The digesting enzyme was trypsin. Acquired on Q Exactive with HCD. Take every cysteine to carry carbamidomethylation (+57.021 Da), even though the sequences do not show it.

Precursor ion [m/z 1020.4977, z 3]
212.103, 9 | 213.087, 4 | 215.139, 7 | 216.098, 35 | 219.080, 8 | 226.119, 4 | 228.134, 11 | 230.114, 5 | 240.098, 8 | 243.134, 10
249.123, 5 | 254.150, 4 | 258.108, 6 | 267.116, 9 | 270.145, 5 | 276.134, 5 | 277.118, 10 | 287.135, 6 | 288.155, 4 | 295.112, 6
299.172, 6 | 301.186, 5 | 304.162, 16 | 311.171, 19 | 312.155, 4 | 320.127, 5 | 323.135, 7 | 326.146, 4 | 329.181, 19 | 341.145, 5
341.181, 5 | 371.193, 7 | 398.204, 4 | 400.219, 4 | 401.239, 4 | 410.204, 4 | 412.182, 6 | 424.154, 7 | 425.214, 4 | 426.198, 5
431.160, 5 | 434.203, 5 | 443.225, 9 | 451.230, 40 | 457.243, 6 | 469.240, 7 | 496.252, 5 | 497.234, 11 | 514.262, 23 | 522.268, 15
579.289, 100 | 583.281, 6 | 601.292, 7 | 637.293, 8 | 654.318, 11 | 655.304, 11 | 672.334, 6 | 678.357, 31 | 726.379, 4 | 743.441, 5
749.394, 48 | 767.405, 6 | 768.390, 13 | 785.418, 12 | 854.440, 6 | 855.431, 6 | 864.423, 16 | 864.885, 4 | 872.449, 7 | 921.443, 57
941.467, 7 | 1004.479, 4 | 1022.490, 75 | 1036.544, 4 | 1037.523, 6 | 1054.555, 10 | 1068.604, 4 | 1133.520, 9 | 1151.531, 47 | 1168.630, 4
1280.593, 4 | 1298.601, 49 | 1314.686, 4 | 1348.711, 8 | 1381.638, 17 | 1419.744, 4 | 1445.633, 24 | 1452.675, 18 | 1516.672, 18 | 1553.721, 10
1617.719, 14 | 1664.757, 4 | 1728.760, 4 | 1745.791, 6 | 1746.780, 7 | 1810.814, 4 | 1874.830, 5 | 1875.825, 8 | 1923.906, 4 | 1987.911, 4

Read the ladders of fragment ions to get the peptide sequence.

A neutral mass of 3058.471 Da follows from the precursor at m/z 1020.4977 with charge 3+.

The y-ion series, read from the C-terminus, with a start of 19.018 (water plus a proton):
y2 304.162: +285.144 = a gap (could be E + R, or V + W, in either order)
y3 451.230: +147.068 = F
y4 522.268: +71.038 = A
y5 579.289: +57.021 = G
y6 678.357: +99.068 = V
y7 749.394: +71.037 = A
y8 864.423: +115.029 = D
y9 921.443: +57.020 = G
y10 1022.490: +101.047 = T
y11 1151.531: +129.041 = E
y12 1298.601: +147.070 = F
y13 1445.633: +147.032 = M(+15.99)
y14 1516.672: +71.039 = A
y15 1617.719: +101.047 = T
y16 1745.791: +128.072 = Q
y17 1874.830: +129.039 = E
y18 1987.911: +113.081 = L/I
Mass difference, last y ion to MH+: 1071.57 = a gap of unknown composition

b series, reading in from the N-terminus, initial value a proton (1.007):
b2 216.098: +215.091 = a gap (could be N + T, or Q + S, in either order)
b3 329.181: +113.083 = L/I
b4 443.225: +114.044 = N
b5 514.262: +71.037 = A
b6 601.292: +87.030 = S
b7 672.334: +71.042 = A
b8 785.418: +113.084 = L/I
b9 872.449: +87.031 = S
b? 1314.686: +442.237 = a gap of unknown composition

Given the precursor mass, the b ion at 872.449 and the y ion at 1987.911 break bonds that are 200.13 apart: a gap (could be L/I + S, or T + V, in either order)

Combined: [215.091 Da]LNASALS[200.13 Da]LEQTAM(ox)FETGDAVGAF[285.144 Da]. These steps give only the mass of each gap. Mass does not tell L from I, so L stands for either.

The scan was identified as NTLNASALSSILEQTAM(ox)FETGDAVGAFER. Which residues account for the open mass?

NT accounts for the 215.091 gap (calc. 215.091).
SI accounts for the 200.13 gap (calc. 200.116).
ER accounts for the 285.144 gap (calc. 285.144).
Its calculated mass is 3058.455 Da, and the precursor gives 3058.471.

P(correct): 99%
Interpreted peaks:
304.162	y2
451.230	y3
226.119	y3++
522.268	y4
579.289	y5
678.357	y6
749.394	y7
864.423	y8
921.443	y9
1022.490	y10
1151.531	y11
1298.601	y12
1445.633	y13
1516.672	y14
1617.719	y15
1745.791	y16
1874.830	y17
1987.911	y18
216.098	b2
329.181	b3
443.225	b4
514.262	b5
601.292	b6
672.334	b7
785.418	b8
872.449	b9
1314.686	b13
287.135	y2-NH3
434.203	y3-NH3
1004.479	y10-H2O
1133.520	y11-H2O
1280.593	y12-H2O
1381.638	y13-CH4SO
1452.675	y14-CH4SO
1553.721	y15-CH4SO
1728.760	y16-NH3
864.885	y16-NH3++
1810.814	y17-CH4SO
1923.906	y18-CH4SO
311.171	b3-H2O
312.155	b3-NH3
425.214	b4-H2O
426.198	b4-NH3
496.252	b5-H2O
497.234	b5-NH3
583.281	b6-H2O
654.318	b7-H2O
655.304	b7-NH3
767.405	b8-H2O
768.390	b8-NH3
854.440	b9-H2O
941.467	b10-H2O
1054.555	b11-H2O
1168.630	b12-NH3
301.186	a3
212.103	QT-H2O internal
215.139	TL internal
219.080	AM(ox) internal
228.134	LN internal
230.114	QT internal
240.098	EQ-H2O internal
243.134	LE internal
249.123	FE-CO internal
258.108	EQ internal
267.116	M(ox)F-CO internal
270.145	LSS-H2O internal
276.134	GAF internal
277.118	FE internal
288.155	LSS internal
295.112	M(ox)F internal
299.172	LNA internal
320.127	TAM(ox) internal
371.193	LEQ internal
400.219	TLNA internal
401.239	LSSI internal
424.154	M(ox)FE internal
1746.780	y16 13C
1875.825	y17 13C